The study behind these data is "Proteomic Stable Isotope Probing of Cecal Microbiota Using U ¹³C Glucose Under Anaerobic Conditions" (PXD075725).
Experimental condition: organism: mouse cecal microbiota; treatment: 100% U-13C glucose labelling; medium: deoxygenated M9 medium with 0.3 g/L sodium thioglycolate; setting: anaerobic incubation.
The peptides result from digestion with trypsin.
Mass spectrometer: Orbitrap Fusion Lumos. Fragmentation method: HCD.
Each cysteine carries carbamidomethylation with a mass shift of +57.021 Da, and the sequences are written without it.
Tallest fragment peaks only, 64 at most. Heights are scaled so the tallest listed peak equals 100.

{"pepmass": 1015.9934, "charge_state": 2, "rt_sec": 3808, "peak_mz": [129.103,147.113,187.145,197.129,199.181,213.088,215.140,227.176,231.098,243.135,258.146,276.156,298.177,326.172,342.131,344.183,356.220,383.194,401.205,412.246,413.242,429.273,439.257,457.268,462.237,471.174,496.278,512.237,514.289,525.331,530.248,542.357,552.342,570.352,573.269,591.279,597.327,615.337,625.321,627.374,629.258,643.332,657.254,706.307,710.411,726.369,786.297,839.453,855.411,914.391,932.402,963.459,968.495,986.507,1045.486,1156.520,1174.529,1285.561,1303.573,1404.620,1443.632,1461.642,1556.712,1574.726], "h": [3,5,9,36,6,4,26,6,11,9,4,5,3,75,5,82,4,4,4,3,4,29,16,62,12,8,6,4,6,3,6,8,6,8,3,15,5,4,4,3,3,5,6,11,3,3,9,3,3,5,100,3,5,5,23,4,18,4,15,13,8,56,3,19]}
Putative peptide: LTEIIGTEELPEDEWEK (almost certain)
PTMs: none | Molecular formula: C90H139N19O34 | Theoretical neutral mass: 2029.9732 Da | Share of listed intensity explained: 92% | Bond coverage: 14 of 16 | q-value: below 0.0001
Assigned peaks:
mz,ion
147.113,y1
276.156,y2
462.237,y3
591.279,y4
706.307,y5
932.402,y7
1045.486,y8
1174.529,y9
1303.573,y10
1404.620,y11
1461.642,y12
1574.726,y13
215.140,b2
344.183,b3
457.268,b4
570.352,b5
627.374,b6
986.507,b9
129.103,y1-H2O
258.146,y2-H2O
573.269,y4-H2O
914.391,y7-H2O
1156.520,y9-H2O
1285.561,y10-H2O
1443.632,y12-H2O
1556.712,y13-H2O
197.129,b2-H2O
326.172,b3-H2O
439.257,b4-H2O
552.342,b5-H2O
710.411,b7-H2O
839.453,b8-H2O
968.495,b9-H2O
187.145,a2
429.273,a4
542.357,a5
199.181,internal-II-CO
213.088,internal-TE-H2O
227.176,internal-II
231.098,internal-TE
243.135,internal-EI
342.131,internal-PED
356.220,internal-EII
401.205,internal-IGTE
413.242,internal-EIIG
471.174,internal-PEDE
657.254,internal-PEDEW
786.297,internal-PEDEWE